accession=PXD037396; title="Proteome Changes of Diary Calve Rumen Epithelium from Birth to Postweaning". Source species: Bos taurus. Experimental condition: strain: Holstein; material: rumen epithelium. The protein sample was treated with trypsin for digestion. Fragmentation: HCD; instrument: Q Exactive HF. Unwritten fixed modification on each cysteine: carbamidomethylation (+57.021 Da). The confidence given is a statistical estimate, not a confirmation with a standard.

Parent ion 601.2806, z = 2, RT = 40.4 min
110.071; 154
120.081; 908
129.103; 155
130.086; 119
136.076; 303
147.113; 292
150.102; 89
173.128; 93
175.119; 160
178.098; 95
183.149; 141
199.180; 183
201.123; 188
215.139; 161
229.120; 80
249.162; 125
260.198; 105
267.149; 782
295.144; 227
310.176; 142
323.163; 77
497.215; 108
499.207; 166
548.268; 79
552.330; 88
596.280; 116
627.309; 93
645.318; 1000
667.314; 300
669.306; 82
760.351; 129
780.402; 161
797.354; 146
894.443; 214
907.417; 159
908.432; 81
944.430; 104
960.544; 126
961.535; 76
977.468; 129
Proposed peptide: FFFDPGTQDK (0.99)
Theoretical neutral mass: 1200.5451 Da
Precursor error: +1.3 ppm
Matched intensity: 51%
Backbone bonds with an ion: 5 of 9
Source protein: Epiplakin 1 (EPPK1, A0A3Q1LMV9)
Position in protein: 1401-1410
Protein's organism: Bos taurus
Precursor neutral mass: 1200.547 Da
Ion assignments:
- immonium F, 120.081
- y1-H2O, 129.103
- y1-NH3, 130.086
- y1, 147.113
- a2, 267.149
- b2, 295.144
- y6++, 323.163
- y5, 548.268
- y6-H2O, 627.309
- y6, 645.318
- y7, 760.351
- y8, 907.417